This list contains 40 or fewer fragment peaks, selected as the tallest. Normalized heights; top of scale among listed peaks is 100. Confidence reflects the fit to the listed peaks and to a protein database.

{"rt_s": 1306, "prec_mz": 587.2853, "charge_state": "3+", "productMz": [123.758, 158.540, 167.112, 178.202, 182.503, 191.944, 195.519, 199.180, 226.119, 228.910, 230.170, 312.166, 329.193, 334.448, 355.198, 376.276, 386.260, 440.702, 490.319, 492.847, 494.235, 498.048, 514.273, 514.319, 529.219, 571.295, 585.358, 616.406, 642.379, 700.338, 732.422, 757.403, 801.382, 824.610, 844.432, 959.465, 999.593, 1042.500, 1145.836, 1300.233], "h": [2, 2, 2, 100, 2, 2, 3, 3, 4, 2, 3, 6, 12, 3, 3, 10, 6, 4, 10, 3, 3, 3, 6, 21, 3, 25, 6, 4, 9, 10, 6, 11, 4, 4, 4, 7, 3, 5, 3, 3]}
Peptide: [TMT6plex]-GVQAGN[Deamidated]SDTEGGQPGR
Est. probability: 99%
Modifications: a TMT 6/10/11-plex tag on the N-terminus and deamidation on N6; Formula: C67[13C]4H115N22[15N]O29; Calculated mass: 1758.8336 Da; Mass error: +0.3 ppm; Explained intensity: 43%; Species: Mus musculus; Precursor neutral mass: 1758.834 Da; Stretches of unproven order: G1-V2, G12-Q13, P14-R16
Fragment annotation: 226.119 int. QP | 230.170 intact tag | 312.166 y3-NH3 | 329.193 y3 | 386.260 b2 | 514.273 y5 | 514.319 b3 | 571.295 y6 | 585.358 b4 | 642.379 b5 | 700.338 y7 | 757.403 b6 | 801.382 y8 | 844.432 b7 | 959.465 b8 | 1042.500 b9-H2O

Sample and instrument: The sample derives from Mus musculus. Peptides were generated by digestion with trypsin. Instrument = Orbitrap Fusion Lumos; fragmentation = HCD.